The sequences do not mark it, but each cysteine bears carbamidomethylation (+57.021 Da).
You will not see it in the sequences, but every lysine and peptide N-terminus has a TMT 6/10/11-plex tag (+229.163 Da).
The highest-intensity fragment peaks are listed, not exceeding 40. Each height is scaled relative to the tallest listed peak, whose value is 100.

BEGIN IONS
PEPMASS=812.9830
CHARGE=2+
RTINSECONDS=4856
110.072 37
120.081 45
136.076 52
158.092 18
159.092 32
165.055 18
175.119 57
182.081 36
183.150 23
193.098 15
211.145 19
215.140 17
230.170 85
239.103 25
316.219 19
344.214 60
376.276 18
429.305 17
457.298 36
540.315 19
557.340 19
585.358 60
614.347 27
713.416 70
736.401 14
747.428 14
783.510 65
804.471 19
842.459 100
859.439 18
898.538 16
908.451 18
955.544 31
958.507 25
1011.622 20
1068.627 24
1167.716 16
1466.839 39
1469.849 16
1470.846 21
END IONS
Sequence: NNGVLDILPLATR
Certainty: 99%
Modifications: only the fixed ones; Elemental formula: C69[13C]4H126N19[15N]O21; Bond coverage: 8 of 12; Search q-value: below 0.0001; Protein: Mitochondrial ribosome-associated GTPase 1 (CG17141, Q9VCU5); Taxon: Drosophila melanogaster; Precursor neutral mass: 1623.951 Da; Stretches of unproven order: G3-V4, P9-T12
Peak labels: 158.092 y1-NH3 | 175.119 y1 | 230.170 tag ion | 316.219 a1 | 344.214 b1 | 540.315 y5-NH3 | 557.340 y5 | 614.347 b4 | 783.510 y7 | 804.471 prec-NH3++ | 842.459 b6 | 898.538 y8 | 955.544 b7 | 1011.622 y9 | 1068.627 b8 | 1167.716 y11

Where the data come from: Sample organism: Drosophila melanogaster. Experimental condition: extract: iPOND streptavidin pull-down of EdU-labelled nascent chromatin; multiplexed conditions: EdU pulse and thymidine chase replicates. Proteolytic enzyme: trypsin. MS2 fragmentation method: HCD.